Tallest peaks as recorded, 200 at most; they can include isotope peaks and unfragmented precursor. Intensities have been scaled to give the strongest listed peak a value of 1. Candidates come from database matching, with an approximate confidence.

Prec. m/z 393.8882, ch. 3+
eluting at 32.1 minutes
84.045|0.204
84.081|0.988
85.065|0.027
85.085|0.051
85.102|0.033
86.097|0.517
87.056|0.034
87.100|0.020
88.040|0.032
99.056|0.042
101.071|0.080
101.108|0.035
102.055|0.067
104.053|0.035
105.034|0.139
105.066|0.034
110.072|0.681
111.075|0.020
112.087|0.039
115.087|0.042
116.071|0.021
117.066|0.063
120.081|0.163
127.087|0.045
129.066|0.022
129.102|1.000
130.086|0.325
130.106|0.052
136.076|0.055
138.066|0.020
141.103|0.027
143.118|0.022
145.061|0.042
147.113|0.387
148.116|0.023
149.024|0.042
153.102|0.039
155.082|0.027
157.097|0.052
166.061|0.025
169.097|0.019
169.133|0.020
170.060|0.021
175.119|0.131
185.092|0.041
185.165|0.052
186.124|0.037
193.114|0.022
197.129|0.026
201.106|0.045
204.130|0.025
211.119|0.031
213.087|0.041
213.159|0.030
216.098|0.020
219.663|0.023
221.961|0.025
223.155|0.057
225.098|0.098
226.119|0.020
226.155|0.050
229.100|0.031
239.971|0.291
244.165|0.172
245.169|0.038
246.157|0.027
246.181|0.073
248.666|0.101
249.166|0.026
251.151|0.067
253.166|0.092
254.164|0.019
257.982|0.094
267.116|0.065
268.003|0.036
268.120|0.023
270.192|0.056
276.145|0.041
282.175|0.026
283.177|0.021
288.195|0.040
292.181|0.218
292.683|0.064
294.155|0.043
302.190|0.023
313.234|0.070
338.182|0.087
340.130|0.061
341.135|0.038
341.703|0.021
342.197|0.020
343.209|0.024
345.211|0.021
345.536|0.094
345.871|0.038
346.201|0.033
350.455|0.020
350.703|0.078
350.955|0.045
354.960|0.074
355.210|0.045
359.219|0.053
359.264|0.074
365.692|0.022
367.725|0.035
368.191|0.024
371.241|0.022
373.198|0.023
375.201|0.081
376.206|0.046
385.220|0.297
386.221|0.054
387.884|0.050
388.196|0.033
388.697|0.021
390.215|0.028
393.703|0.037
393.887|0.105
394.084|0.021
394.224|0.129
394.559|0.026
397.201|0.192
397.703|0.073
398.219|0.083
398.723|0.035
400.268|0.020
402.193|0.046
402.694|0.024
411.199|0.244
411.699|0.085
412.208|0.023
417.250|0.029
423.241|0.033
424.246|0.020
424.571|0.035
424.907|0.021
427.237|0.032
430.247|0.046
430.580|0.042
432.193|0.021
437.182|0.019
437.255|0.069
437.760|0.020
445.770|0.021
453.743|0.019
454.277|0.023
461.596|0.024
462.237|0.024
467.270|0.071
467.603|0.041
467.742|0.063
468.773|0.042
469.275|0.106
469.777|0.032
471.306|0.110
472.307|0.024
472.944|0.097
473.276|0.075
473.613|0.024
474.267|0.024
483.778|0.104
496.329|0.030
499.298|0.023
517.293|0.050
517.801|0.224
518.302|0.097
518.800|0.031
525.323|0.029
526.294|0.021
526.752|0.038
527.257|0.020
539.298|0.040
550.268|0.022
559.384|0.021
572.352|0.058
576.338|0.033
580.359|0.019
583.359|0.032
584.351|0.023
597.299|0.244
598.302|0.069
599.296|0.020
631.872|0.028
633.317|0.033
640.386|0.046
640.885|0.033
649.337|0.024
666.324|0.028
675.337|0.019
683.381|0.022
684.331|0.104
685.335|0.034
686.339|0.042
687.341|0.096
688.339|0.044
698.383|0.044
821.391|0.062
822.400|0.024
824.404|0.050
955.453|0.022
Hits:
1) LRDPDSHIVK (99%)
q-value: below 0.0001
Residues the ladder does not order: L1-R2
Assignments: 129.102: y1-H2O; 84.081: imm(K-NH3); 110.072: imm(H); 86.097: imm(L/I); 147.113: y1; 130.086: y1-NH3; 385.220: b3; 597.299: b5; 411.199: b7^2; 292.181: y5^2; 394.224: precursor^3 13C; 393.887: precursor^3; 684.331: b6; 248.666: y4^2; 253.166: b2-NH3; 338.182: int SHI; 411.699: b7^2 13C; 398.219: y7^2; 359.264: y3; 246.181: y2; 598.302: b5 13C; 292.683: y5^2 13C; 467.742: b8^2; 821.391: b7; 270.192: b2; 386.221: b3 13C; 130.106: y1-H2O 13C; 85.085: imm(K-NH3) 13C; 387.884: precursor-H2O^3; 402.193: b7-H2O^2; 127.087: b2-NH3^2; 698.383: y6; 112.087: imm(R-NH3); 101.108: imm(K); 398.723: y7^2 13C; 685.335: b6 13C; 583.359: y5; 88.040: imm(D); 496.329: y4; 666.324: b6-H2O; 249.166: y4^2 13C; 394.559: precursor^3 13C2; 822.400: b7 13C; 368.191: b3-NH3; 402.694: b7-H2O^2 13C; 148.116: y1 13C; 193.114: b3^2; 111.075: imm(H) 13C; 87.100: imm(L/I) 13C

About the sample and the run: Species listed for the study: Homo sapiens and Mus musculus. Digestion enzyme: trypsin. What were the spectra measured on? Q Exactive.